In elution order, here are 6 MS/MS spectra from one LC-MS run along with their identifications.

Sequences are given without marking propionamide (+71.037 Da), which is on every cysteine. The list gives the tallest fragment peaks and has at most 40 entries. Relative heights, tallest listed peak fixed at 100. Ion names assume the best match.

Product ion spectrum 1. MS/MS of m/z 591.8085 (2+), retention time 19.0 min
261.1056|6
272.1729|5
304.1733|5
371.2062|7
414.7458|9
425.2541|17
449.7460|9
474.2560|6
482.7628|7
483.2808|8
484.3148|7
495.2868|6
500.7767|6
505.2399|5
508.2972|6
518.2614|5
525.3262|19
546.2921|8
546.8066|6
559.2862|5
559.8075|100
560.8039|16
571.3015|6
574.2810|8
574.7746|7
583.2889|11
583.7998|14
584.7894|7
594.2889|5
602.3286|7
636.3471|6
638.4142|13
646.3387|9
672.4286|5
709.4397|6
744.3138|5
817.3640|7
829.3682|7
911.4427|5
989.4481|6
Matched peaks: 272.1729 y2, 508.2972 y4-NH3, 525.3262 y4, 559.8075 p-CH4SO 2+, 583.2889 p-NH3 2+, 594.2889 b7-CH4SO, 638.4142 y5, 709.4397 y6, 911.4427 b9
What it could be: {"GPDGM(ox)ALPRPR": "highly likely, 90%"}
Modified residues: oxidation on M5; Backbone bonds with an ion: 4 of 10; Measured neutral mass: 1181.602 Da

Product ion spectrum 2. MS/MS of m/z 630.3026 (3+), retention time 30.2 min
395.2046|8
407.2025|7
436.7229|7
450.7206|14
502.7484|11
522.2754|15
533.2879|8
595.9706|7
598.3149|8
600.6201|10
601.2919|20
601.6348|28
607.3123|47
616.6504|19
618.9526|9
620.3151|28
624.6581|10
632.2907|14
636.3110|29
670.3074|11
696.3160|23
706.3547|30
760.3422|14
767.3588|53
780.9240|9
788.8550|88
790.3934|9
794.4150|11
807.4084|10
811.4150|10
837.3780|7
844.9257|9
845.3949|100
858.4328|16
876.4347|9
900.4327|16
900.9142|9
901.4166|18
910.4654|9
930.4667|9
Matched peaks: 502.7484 y8 2+, 533.2879 y4, 696.3160 y11 2+, 760.3422 y12 2+, 788.8550 y13 2+, 845.3949 y14 2+, 858.4328 y7-NH3, 900.4327 y15-H2O 2+, 900.9142 y15-NH3 2+, 901.4166 y15-NH3 2+ isotope
What it could be: {"AQLGQEEEERGECLAR": "highly likely, 90%"}
Modified residues: only the fixed ones; Backbone bonds with an ion: 6 of 15; Measured neutral mass: 1887.886 Da

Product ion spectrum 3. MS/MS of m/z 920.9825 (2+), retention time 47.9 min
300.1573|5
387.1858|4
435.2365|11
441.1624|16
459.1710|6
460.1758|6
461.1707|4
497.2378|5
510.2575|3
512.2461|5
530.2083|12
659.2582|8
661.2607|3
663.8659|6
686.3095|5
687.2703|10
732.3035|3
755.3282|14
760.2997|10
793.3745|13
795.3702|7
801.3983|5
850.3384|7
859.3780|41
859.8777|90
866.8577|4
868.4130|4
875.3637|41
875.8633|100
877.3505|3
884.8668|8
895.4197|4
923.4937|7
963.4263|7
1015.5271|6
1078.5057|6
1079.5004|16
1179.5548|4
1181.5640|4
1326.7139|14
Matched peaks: 300.1573 b3, 387.1858 b4, 435.2365 y3, 497.2378 b5-H2O, 663.8659 y11 2+, 801.3983 y6, 1015.5271 y8, 1326.7139 y11
What it could be: {"GELSQPTLTIQTHPYR": "highly likely, 90%"}
Modified residues: none; Backbone bonds with an ion: 6 of 15; Measured neutral mass: 1839.950 Da

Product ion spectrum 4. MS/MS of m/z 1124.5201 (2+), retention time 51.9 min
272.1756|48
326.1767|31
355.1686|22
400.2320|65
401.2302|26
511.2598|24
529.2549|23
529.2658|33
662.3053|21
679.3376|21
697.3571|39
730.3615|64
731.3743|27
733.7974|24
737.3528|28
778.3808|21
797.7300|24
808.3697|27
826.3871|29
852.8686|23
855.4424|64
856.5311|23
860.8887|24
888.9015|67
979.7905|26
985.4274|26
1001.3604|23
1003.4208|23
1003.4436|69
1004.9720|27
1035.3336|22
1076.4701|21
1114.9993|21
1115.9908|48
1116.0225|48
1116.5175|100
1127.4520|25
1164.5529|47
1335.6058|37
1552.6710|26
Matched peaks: 272.1756 y2, 326.1767 b3-H2O, 400.2320 y3, 511.2598 b5-H2O, 529.2658 b5, 679.3376 b7-H2O, 697.3571 b7, 730.3615 y6, 808.3697 b8-H2O, 826.3871 b8, 888.9015 y17 2+, 1003.4436 y19 2+, 1115.9908 p-NH3 2+, 1335.6058 y12
What it could be: {"ELTQGPAESSSLSGCGSWQPR": "highly likely, 90%"}
Modified residues: only the fixed ones; Backbone bonds with an ion: 9 of 20; Measured neutral mass: 2247.026 Da

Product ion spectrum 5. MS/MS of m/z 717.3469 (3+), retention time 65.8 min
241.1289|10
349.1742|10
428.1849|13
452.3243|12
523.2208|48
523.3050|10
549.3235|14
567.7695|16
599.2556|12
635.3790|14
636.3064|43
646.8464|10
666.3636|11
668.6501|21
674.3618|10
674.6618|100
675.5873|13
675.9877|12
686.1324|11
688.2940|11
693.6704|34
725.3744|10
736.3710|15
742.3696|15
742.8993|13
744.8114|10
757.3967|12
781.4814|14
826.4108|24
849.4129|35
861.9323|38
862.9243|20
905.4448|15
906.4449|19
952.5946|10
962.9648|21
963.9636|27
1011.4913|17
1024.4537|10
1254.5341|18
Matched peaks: 428.1849 b5, 567.7695 y9 2+, 666.3636 y5, 674.6618 y18 3+, 693.6704 y19 3+, 826.4108 y14 2+, 861.9323 y15 2+, 905.4448 y16 2+, 962.9648 y17 2+, 1011.4913 y18 2+
What it could be: {"AGPDSAGIALYSHEDVCVFK": "highly likely, 90%"}
Modified residues: only the fixed ones; Backbone bonds with an ion: 8 of 19; Measured neutral mass: 2149.019 Da

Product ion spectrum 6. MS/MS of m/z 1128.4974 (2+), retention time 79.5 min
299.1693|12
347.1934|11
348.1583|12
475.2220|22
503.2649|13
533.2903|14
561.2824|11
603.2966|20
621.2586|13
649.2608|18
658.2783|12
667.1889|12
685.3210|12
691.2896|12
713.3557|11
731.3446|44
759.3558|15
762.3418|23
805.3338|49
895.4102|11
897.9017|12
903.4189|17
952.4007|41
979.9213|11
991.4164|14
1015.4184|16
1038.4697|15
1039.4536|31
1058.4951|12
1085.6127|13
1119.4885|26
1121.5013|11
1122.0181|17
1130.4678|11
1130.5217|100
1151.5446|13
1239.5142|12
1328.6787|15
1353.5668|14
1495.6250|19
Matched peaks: 299.1693 b3, 347.1934 y3, 503.2649 b5, 658.2783 b7-NH3, 691.2896 y6, 805.3338 y7, 903.4189 b9, 952.4007 y8, 1119.4885 p-H2O 2+, 1239.5142 y10, 1353.5668 y11
What it could be: {"INAGFGDDLNCIFNDDNAEK": "highly likely, 90%"}
Modified residues: only the fixed ones; Backbone bonds with an ion: 8 of 19; Measured neutral mass: 2254.980 Da

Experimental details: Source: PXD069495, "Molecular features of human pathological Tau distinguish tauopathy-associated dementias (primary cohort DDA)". Sample source (organism): Homo sapiens. The sample: material: cerebral cortex; clinical group: chronic traumatic encephalopathy; extract: sarkosyl-insoluble fraction. Digested with trypsin. The instrument in this experiment was timsTOF Pro.